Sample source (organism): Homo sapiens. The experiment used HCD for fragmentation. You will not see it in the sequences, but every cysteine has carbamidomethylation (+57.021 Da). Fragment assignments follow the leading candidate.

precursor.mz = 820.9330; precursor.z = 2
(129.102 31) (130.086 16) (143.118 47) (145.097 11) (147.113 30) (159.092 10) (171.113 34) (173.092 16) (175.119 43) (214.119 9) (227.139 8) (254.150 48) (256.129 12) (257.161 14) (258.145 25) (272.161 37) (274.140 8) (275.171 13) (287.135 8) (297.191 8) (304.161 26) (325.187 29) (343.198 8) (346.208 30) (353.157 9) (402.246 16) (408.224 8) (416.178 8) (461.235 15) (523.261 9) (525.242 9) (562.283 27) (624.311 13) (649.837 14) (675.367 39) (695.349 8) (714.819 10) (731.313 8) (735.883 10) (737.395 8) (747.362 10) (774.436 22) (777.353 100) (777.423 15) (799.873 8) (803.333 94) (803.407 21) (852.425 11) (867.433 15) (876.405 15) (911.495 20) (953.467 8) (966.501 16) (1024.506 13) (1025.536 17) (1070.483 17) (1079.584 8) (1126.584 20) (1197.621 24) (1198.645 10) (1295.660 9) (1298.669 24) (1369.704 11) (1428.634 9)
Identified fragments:
y1-H2O+: 129.10
y1-NH3+: 130.09
a2+: 143.12
int(TA-CO): 145.10
y1+: 147.11
b2+: 171.11
int(TA): 173.09
b3-H2O+: 254.15
int(TAT-H2O): 256.13
y2-H2O+: 257.16
y2-NH3+: 258.15
b3+: 272.16
int(TAT): 274.14
y2+: 275.17
int(ATN): 287.14
b4-H2O+: 325.19
b4+: 343.20
y3+: 346.21
int(TNH): 353.16
int(TDAQ): 416.18
y4+: 461.24
y5+: 562.28
y12++: 649.84
y6+: 675.37
y14++: 735.88
y7+: 774.44
b9+: 867.43
y8+: 911.50
b10+: 966.50
y9+: 1025.54
b11+: 1079.58
y10+: 1126.58
y11+: 1197.62
b13+: 1295.66
y12+: 1298.67
y13+: 1369.70
Proposed sequence: GLTATATNHVLTDAQK - 99%
Modified residues: none
Monoisotopic mass: 1639.8529 Da
Precursor mass error: -0.9 ppm
Share of listed intensity explained: 58%
Bond coverage: 14 of 15
Taxon: Homo sapiens
Order taken from the database: G1-L2